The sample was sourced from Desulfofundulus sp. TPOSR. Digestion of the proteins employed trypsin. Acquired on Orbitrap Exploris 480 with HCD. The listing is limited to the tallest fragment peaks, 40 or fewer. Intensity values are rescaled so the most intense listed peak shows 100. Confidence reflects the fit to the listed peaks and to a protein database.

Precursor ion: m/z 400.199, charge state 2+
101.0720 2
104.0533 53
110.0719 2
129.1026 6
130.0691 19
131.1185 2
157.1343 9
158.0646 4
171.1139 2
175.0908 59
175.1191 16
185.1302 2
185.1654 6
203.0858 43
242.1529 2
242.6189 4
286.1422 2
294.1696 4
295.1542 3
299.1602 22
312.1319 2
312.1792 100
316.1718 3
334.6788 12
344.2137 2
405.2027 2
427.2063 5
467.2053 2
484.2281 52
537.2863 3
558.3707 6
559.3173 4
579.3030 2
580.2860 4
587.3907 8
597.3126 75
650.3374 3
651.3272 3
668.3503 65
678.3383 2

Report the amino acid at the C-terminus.
Arginine, R.

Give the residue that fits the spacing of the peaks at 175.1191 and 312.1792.
That is a gap of 137.0601, so it matches histidine (H) (residue mass 137.0589).

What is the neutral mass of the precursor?
Multiplying (m/z − 1.00728) by 2 gives a neutral mass of 798.383 Da.

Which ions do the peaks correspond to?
{"imm M": 104.0533, "imm H": 110.0719, "int(AL-CO)": 157.1343, "int(LG)": 171.1139, "a2+": 175.0908, "y1+": 175.1191, "int(AL)": 185.1302, "b2+": 203.0858, "int(ALG)": 242.1529, "y4++": 242.6189, "int(LGD)": 286.1422, "y2-H2O+": 294.1696, "y2-NH3+": 295.1542, "y5++": 299.1602, "y2+": 312.1792, "b3+": 316.1718, "y6++": 334.6788, "y3+": 427.2063, "y4-NH3+": 467.2053, "y4+": 484.2281, "y5-H2O+": 579.3030, "y5-NH3+": 580.2860, "y5+": 597.3126, "y6-H2O+": 650.3374, "y6-NH3+": 651.3272, "y6+": 668.3503}

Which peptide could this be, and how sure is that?
#1 MALGDHR [99%]